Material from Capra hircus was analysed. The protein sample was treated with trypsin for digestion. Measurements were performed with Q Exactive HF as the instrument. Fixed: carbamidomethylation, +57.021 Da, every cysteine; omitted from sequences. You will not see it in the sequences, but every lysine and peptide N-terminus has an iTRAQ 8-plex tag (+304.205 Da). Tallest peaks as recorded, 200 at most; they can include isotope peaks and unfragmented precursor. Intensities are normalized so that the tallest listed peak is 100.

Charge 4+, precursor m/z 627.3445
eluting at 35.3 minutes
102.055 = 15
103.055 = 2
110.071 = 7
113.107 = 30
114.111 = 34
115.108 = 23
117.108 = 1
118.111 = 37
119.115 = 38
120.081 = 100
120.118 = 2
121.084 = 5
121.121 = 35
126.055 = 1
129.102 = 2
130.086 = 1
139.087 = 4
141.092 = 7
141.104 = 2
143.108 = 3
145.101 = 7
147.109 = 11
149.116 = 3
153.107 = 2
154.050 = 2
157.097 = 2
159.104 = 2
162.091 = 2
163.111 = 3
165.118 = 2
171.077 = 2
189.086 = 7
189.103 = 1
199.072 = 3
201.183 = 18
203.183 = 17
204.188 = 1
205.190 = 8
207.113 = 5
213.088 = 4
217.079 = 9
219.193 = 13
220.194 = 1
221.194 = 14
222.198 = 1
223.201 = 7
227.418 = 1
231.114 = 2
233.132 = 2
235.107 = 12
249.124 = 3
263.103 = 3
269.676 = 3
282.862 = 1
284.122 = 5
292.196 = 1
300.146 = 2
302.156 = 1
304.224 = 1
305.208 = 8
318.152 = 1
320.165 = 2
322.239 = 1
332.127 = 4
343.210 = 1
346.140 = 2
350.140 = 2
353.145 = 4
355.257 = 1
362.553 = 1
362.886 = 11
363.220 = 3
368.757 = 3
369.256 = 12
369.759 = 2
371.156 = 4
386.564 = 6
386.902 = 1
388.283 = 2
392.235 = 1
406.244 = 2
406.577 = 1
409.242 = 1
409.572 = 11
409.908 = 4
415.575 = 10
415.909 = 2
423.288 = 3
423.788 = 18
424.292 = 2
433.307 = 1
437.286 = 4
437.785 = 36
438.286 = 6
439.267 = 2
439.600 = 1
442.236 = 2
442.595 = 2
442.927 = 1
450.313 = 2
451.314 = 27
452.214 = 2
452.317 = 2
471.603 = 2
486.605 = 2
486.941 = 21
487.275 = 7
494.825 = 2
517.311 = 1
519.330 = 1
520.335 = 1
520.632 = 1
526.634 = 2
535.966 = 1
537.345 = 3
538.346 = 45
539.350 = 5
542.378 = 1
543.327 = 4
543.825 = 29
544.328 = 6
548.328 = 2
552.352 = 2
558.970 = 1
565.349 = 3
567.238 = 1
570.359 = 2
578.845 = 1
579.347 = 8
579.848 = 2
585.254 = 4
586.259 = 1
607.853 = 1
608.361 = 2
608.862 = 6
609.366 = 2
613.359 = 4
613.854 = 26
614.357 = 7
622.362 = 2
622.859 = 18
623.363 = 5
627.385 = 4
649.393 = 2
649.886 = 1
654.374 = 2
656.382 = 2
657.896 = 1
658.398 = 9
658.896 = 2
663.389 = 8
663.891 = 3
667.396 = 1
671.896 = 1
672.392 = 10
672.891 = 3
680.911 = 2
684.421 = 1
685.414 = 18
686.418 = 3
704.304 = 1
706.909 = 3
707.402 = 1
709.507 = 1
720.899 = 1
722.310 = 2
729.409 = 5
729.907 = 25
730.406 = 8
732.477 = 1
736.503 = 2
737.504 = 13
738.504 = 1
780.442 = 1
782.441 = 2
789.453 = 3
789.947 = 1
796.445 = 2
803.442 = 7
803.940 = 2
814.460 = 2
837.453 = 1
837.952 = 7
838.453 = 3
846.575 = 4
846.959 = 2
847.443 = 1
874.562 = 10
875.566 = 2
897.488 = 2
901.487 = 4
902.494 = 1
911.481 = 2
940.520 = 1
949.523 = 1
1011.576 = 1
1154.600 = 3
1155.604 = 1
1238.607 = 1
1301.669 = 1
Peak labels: 451.31 [y1+ +K] | 538.35 [y2+ +S] | 269.68 [y2++] | 685.41 [y3+ +F] | 343.21 [y3++] | 814.46 [y4+ +E] | 901.49 [y5+ +S] | 737.50 [b1+ +K] | 369.26 [b1++] | 874.56 [b2+ +H] | 437.79 [b2++] | 292.20 [b2+++] | 543.83 [b4++ +PD] | 362.89 [b4+++] | 579.35 [b5++ +A] | 386.56 [b5+++] | 622.86 [b6++ +S] | 415.58 [b6+++] | 672.39 [b7++ +V] | 729.91 [b8++ +N[+0.9840]] | 486.94 [b8+++] | 803.44 [b9++ +F] | 535.97 [b9+++] | 846.96 [b10++ +S] | 911.48 [b11++ +E] | 433.31 [y1-H2O+] | 520.34 [y2-H2O+] | 667.40 [y3-H2O+] | 796.45 [y4-H2O+] | 613.85 [b6-H2O++] | 663.39 [b7-H2O++] | 720.90 [b8-H2O++] | 837.95 [b10-H2O++] | 709.51 [a1+] | 846.58 [a2+] | 189.09 [internal SE-CO] | 199.07 [internal SE-H2O] | 207.11 [internal FS-CO] | 217.08 [internal SE] | 235.11 [internal FS] | 263.10 [internal N[+0.9840]F] | 284.12 [internal PDA] | 371.16 [internal PDAS] | 102.06 [immonium E] | 110.07 [immonium H] | 305.21 [whole tag] | 113.11 [tag reporter] | 114.11 [tag reporter] | 115.11 [tag reporter] | 117.11 [tag reporter] | 118.11 [tag reporter] | 119.12 [tag reporter] | 120.12 [tag reporter] | 121.12 [tag reporter] | 363.22 [b4+++ iso1] | 369.76 [b1++ iso1] | 386.90 [b5+++ iso1] | 415.91 [b6+++ iso1] | 438.29 [b2++ iso1] | 452.32 [y1+ iso1] | 487.28 [b8+++ iso1] | 539.35 [y2+ iso1] | 544.33 [b4++ iso1] | 579.85 [b5++ iso1] | 614.36 [b6-H2O++ iso1] | 623.36 [b6++ iso1] | 663.89 [b7-H2O++ iso1] | 672.89 [b7++ iso1] | 686.42 [y3+ iso1] | 730.41 [b8++ iso1] | 738.50 [b1+ iso1] | 803.94 [b9++ iso1] | 838.45 [b10-H2O++ iso1] | 875.57 [b2+ iso1] | 902.49 [y5+ iso1]
Top candidate: KHPDASVN[+0.9840]FSEFSK
Conf.: near certain
Mods: deamidation on N8; Formula: C92[13C]21H176N27[15N]3O33; Calculated mass: 2505.3632 Da; Mass error: -5.7 ppm; Matched intensity: 61%; Backbone bonds with an ion: 12 of 13; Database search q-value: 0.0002; Measured neutral mass: 2505.349 Da; Order taken from the database: P3-D4